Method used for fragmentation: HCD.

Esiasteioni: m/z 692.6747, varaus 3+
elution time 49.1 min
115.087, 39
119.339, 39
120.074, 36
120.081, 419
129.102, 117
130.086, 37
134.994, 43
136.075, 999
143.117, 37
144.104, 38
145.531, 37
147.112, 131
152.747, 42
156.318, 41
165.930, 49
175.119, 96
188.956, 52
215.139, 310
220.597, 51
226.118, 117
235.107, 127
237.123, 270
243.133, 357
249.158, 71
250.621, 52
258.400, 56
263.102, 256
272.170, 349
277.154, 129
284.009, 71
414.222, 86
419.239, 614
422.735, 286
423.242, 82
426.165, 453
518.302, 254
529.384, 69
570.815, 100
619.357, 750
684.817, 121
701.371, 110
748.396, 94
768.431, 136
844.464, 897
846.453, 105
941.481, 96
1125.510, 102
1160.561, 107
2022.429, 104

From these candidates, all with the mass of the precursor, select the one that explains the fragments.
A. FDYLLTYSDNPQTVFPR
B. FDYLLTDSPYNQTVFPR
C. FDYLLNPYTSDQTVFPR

FDYLLTYSDNPQTVFPR, option A.

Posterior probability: 99%
Assigned peaks:
immonium F: 120.081
immonium Y: 136.075
y(1): 175.119
int(LT): 215.139
int(PQ): 226.118
a(2): 235.107
int(YL-CO): 249.158
b(2): 263.102
y(2): 272.170
int(YL): 277.154
y(7)-NH3²⁺: 414.222
y(3): 419.239
y(7)²⁺: 422.735
b(3): 426.165
y(4): 518.302
y(5): 619.357
y(7): 844.464
y(8)-NH3: 941.481
y(10): 1160.561